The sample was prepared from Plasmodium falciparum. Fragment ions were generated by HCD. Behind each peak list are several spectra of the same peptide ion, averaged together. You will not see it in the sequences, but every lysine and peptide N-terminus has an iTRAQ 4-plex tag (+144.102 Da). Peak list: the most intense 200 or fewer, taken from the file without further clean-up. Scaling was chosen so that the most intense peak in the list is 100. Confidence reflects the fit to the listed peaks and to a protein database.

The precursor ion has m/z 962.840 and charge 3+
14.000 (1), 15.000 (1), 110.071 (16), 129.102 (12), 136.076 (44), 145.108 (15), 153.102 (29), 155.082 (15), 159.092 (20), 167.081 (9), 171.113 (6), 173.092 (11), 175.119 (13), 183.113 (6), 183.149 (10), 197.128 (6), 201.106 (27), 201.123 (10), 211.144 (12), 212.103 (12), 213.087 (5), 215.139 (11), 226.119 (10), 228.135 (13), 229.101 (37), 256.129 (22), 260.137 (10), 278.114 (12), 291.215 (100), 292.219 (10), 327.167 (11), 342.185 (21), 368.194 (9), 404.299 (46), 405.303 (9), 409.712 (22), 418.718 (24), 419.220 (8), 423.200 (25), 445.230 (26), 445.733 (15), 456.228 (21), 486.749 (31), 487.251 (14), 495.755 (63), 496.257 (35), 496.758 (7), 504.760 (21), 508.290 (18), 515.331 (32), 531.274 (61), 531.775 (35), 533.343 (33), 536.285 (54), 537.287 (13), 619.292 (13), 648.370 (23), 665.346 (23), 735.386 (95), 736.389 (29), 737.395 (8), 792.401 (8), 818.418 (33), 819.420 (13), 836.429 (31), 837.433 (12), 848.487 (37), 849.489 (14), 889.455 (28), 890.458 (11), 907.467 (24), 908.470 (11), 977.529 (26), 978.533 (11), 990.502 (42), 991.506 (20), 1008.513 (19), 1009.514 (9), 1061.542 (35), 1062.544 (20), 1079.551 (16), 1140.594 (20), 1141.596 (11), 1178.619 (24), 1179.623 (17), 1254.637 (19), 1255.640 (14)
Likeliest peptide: DYIQATATAVLPMLNYELSDEIK
Estimated confidence: confident
Elemental formula: C124[13C]6H208N28[15N]2O41S | Theoretical neutral mass: 2885.4976 Da
Assignments: 136.076 [immonium Y], 145.108 [whole tag], 155.082 [int. AT-H2O], 171.113 [int. AV], 173.092 [int. AT], 183.113 [int. LS-H2O], 183.149 [int. LP-CO], 201.106 [int. PM-CO], 201.123 [int. LS], 211.144 [int. LP], 228.135 [int. LN], 229.101 [int. PM], 260.137 [b1], 278.114 [int. NY], 291.215 [y1], 292.219 [y1 isotope], 342.185 [int. LPM], 404.299 [y2], 405.303 [y2 isotope], 423.200 [b2], 456.228 [int. PMLN], 508.290 [a3], 515.331 [y3-H2O], 533.343 [y3], 536.285 [b3], 537.287 [b3 isotope], 619.292 [int. PMLNY], 648.370 [y4], 735.386 [b5], 736.389 [b5 isotope], 737.395 [b5 2nd isotope], 818.418 [b6-H2O], 819.420 [b6-H2O isotope], 836.429 [b6], 837.433 [b6 isotope], 848.487 [y6], 849.489 [y6 isotope], 889.455 [b7-H2O], 890.458 [b7-H2O isotope], 907.467 [b7], 908.470 [b7 isotope], 977.529 [y7], 978.533 [y7 isotope], 1008.513 [b8], 1009.514 [b8 isotope], 1061.542 [b9-H2O], 1062.544 [b9-H2O isotope], 1079.551 [b9], 1140.594 [y8], 1141.596 [y8 isotope], 1178.619 [b10], 1179.623 [b10 isotope], 1254.637 [y9], 1255.640 [y9 isotope]